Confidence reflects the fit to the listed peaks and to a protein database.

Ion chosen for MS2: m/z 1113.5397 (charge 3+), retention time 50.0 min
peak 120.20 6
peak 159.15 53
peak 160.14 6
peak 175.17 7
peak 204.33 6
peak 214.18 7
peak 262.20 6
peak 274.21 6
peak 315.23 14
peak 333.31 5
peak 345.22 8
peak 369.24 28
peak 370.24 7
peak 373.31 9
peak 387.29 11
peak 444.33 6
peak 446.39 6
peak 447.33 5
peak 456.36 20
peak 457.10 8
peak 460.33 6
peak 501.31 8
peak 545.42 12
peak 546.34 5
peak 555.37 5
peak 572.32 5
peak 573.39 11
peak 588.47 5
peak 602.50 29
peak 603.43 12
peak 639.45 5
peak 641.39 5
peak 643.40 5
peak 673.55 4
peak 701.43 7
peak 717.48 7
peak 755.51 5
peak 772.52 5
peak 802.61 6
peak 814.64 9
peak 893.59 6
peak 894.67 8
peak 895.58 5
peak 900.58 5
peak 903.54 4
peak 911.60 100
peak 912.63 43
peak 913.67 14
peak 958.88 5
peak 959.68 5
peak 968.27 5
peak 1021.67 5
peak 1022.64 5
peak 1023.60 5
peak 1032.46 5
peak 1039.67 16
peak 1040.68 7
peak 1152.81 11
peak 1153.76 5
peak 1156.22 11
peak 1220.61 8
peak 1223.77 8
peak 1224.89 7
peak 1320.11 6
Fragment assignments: y1 +R at 175.17; y2 +S at 262.20; y3 +A at 333.31; y4 +L at 446.39; y5 +V at 545.42; y6 +G at 602.50; y7 +D at 717.48; y8 +P at 814.64; y9 +P at 911.60; y9^2+ at 456.36; y10 +Q at 1039.67; y11 +L at 1152.81; y12 +A at 1223.77; y17^2+ at 903.54; b3 +LSW at 387.29; b4 +W at 573.39; b5 +Q at 701.43; b6 +A at 772.52; b7 +Q at 900.58; y3-H2O at 315.23; y9-H2O at 893.59; y10-H2O at 1021.67; b3-H2O at 369.24; b4-H2O at 555.37; b6-NH3 at 755.51; y17-H2O^2+ or y9-NH3 at 894.67; imm F at 120.20; imm W at 159.15; b3-H2O isotope at 370.24; y5 isotope at 546.34; y6 isotope at 603.43; y9 isotope at 912.63; y10 isotope at 1040.68; y11 isotope at 1153.76; y12 isotope at 1224.89
Putative peptide: LSWWQAQESC(+57.02)EQQFGHLALQPPDGVLASR
Confidence: 99%
Modifications: carbamidomethylation on C10
Calculated monoisotopic mass: 3337.5938 Da
Share of listed intensity explained: 73%
Cleavages seen: 18 of 28
Precursor neutral mass: 3337.597 Da
Stretches of unproven order: L1-W3, E8-Q12, Q13-L17

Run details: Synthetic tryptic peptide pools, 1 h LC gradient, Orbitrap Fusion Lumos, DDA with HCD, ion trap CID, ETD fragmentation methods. Experimental condition: run type: standard; material: synthetic tryptic peptide pool. MS/MS fragmentation: HCD. The fragment scans are low resolution (about ±0.5 m/z). Source: synthetic peptides.